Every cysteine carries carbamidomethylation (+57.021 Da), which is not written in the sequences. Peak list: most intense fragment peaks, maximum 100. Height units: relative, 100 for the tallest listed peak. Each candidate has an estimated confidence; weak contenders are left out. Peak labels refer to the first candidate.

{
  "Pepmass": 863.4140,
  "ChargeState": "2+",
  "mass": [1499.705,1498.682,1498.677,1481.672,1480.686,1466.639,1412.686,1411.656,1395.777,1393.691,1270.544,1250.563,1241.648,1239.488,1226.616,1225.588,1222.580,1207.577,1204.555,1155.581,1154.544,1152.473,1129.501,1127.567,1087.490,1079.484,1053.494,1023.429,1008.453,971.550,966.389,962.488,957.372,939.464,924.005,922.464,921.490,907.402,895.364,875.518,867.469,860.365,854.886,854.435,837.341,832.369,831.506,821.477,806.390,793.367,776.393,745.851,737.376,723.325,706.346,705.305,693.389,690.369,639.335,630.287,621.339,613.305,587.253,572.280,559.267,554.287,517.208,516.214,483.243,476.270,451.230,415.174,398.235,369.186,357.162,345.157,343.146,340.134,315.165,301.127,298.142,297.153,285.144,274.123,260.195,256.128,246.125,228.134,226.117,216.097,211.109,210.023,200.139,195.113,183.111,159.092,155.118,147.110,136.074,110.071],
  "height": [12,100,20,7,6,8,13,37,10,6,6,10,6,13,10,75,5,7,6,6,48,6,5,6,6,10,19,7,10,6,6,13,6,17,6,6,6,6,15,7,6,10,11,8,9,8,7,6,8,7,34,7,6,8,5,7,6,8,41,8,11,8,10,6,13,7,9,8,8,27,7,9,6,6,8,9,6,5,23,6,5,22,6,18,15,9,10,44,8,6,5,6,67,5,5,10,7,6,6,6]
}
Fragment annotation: y2 = 260.195; y4 = 476.270; y5 = 639.335; y6 = 776.393; y7 = 939.464; y8 = 1053.494; y9 = 1154.544; y10 = 1225.588; y10(2+) = 613.305; y11 = 1411.656; y11(2+) = 706.346; y12 = 1498.682; y13(2+) = 806.390; b2 = 228.134; b3 = 315.165; b5 = 572.280; b9 = 1087.490; b10 = 1250.563; b12 = 1466.639; y10-18 = 1207.577; y12-18 = 1480.686; y12-17 = 1481.672; b2-17 = 211.109; b3-18 = 297.153; b3-17 = 298.142; b4-18 = 483.243; a2 = 200.139; prec-17(2+) = 854.886; int TN = 216.097; int YH = 301.127; int SWA = 345.157; int NYH = 415.174; immonium H = 110.071; immonium Y = 136.074; immonium W = 159.092
Hits:
- NISWATNYHYSEIK, 99%
Modifications: none
Chemical formula: C79H112N20O24
Theoretical neutral mass: 1724.8158 Da
Mass error: -1.4 ppm
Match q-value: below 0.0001
Neutral mass: 1724.813 Da

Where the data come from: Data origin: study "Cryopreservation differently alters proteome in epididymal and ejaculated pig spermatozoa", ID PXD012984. The sample was taken from Sus scrofa domesticus. Conditions of this sample: material: spermatozoa. The digestion used trypsin. Instrument = TripleTOF 5600.